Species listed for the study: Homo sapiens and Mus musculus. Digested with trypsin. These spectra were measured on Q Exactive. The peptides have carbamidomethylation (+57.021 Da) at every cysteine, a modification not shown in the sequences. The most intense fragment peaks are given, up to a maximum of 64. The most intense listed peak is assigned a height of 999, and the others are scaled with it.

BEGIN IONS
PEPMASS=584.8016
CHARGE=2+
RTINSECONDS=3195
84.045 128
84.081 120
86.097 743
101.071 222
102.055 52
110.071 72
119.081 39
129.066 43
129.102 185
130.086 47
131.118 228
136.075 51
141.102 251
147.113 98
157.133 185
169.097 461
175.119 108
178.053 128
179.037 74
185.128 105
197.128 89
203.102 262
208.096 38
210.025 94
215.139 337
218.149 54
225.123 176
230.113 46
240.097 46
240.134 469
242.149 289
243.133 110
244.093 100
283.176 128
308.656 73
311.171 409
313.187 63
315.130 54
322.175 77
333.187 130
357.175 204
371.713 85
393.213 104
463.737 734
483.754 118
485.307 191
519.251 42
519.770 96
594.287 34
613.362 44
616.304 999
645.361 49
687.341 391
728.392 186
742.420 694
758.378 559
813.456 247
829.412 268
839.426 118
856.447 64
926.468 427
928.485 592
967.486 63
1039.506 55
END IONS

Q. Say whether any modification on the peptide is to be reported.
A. Negative.

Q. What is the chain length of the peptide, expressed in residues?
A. Residue count: 12.

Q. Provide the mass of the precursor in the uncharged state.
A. 1167.589 Da [(m/z − 1.00728) × 2].

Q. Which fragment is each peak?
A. imm(E-H2O) (84.045), imm(L/I) (86.097), a1 (102.055), int. PA-CO (141.102), int. PA (169.097), y1 (175.119), a2 (215.139), b2-H2O (225.123), int. PAA (240.134), b2 (243.133), y6^2+ (308.656), int. PAAA (311.171), b3-H2O (322.175), y3 (333.187), b4-H2O (393.213), y10^2+ (463.737), y5 (519.251), y6 (616.304), y7 (687.341), y8 (758.378), y9 (829.412), y10 (926.468)

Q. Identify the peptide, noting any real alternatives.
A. ELPAAAPADSAR
Posterior probability: 99%
Other possibilities: none

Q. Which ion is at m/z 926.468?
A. The annotation at m/z 926.468 is y10, which stands for the last 10 residues (PAAAPADSAR), charge 1+.

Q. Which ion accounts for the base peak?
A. It is y6 at m/z 616.304: the last 6 residues (PADSAR), charge 1+.

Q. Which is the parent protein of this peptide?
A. Clustered mitochondria protein homolog (Cluh, A0A0R4J140, Mus musculus), residues 7 to 18.